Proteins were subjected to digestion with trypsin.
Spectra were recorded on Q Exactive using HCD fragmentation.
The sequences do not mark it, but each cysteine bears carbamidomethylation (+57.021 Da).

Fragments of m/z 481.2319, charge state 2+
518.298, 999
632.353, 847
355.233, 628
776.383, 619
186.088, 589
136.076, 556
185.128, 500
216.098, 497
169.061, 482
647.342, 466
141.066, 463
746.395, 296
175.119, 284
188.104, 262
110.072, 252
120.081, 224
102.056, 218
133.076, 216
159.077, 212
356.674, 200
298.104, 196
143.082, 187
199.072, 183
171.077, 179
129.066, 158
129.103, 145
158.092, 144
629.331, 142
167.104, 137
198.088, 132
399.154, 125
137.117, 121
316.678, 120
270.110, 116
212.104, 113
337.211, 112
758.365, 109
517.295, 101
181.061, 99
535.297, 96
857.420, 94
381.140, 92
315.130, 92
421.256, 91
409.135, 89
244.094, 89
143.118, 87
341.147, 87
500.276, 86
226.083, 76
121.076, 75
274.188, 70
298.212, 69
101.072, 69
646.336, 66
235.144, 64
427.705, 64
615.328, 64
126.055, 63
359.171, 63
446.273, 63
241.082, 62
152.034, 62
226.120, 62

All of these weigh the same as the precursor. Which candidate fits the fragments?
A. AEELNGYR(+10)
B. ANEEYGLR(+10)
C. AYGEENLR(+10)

B, i.e. ANEEYGLR(+10).

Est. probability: 90%
Labelled peaks:
| m/z | ion |
|---|---|
| 185.13 | y1 |
| 298.21 | y2 |
| 355.23 | y3 |
| 518.30 | y4 |
| 647.34 | y5 |
| 776.38 | y6 |
| 186.09 | b2 |
| 315.13 | b3 |
| 629.33 | y5-18 |
| 758.37 | y6-18 |
| 169.06 | b2-17 |
| 298.10 | b3-17 |
| 158.09 | a2 |
| 216.10 | int. NE-28 |
| 226.08 | int. NE-18 |
| 244.09 | int. NE |
| 102.06 | imm(E) |
| 136.08 | imm(Y) |